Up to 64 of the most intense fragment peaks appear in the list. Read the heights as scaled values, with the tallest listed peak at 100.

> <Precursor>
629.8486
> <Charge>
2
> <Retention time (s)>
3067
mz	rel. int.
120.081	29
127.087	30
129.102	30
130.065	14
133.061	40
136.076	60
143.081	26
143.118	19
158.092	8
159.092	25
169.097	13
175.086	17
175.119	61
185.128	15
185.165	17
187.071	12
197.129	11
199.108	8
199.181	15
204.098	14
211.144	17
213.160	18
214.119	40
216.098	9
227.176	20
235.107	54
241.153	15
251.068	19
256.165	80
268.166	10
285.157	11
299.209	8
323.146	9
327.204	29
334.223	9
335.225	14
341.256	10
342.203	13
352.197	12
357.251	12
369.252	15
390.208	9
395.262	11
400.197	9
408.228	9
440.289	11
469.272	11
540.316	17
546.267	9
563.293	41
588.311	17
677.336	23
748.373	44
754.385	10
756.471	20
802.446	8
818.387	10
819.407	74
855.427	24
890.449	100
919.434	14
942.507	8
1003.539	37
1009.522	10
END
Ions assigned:
immonium Y: 136.076
b2: 143.081
y1-NH3: 158.092
int. PA: 169.097
y1: 175.119
int. AI: 185.128
int. IL-CO: 199.181
int. AAA: 214.119
int. IL: 227.176
int. AY: 235.107
b3: 256.165
int. LAAA: 327.204
a4: 341.256
b4: 369.252
b5: 440.289
y5-NH3: 546.267
y5: 563.293
y6: 677.336
y7: 748.373
y8: 819.407
y9: 890.449
y10: 1003.539
Best hit: AAILAAANPAYGR (99%)
PTMs: none; Precursor error: -0.3 ppm; Intensity explained: 56%; Bonds covered: 8 of 12; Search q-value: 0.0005; Organism: Salpingoeca rosetta

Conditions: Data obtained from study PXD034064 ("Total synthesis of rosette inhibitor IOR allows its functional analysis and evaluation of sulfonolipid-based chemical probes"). The proteins were cleaved with trypsin.